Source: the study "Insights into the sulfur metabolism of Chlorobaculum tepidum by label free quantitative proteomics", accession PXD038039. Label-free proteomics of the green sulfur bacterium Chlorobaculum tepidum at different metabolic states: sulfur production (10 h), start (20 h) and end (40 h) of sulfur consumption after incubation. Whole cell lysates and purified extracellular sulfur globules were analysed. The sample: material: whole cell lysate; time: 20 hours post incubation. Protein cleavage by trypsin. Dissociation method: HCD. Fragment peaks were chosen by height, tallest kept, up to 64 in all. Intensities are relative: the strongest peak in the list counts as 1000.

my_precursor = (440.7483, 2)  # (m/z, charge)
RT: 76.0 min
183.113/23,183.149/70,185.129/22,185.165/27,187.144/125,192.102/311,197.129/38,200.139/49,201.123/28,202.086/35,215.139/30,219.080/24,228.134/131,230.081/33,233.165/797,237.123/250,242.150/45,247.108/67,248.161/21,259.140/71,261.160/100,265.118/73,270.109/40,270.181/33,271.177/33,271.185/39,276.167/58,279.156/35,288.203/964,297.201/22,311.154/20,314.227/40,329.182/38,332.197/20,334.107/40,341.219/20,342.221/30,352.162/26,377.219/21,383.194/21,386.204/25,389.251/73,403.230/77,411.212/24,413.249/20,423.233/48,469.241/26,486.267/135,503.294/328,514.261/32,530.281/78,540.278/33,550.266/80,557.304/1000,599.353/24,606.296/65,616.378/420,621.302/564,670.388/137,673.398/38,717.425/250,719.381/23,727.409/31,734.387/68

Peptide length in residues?
Number of residues: 7.

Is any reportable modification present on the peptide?
No, nothing to report.

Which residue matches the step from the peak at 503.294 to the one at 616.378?
The distance between the peaks is 113.084, which fits the residue mass of leucine or isoleucine (L/I), 113.084.

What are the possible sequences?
{"YTINITR": "99%"}

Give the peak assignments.
237.123 [a2], 247.108 [b2-H2O], 259.140 [y2-NH3], 265.118 [b2], 276.167 [y2], 329.182 [TIN internal], 341.219 [INI internal], 389.251 [y3], 486.267 [y4-NH3], 503.294 [y4], 599.353 [y5-NH3], 616.378 [y5], 717.425 [y6]
Another precursor seems to contribute: FIAM(+15.99)DIR, 2+, precursor 441.23. Ions: 261.160 [b2], 288.203 [y2], 332.197 [b3], 403.230 [y3], 550.266 [y4], 621.302 [y5], 734.387 [y6]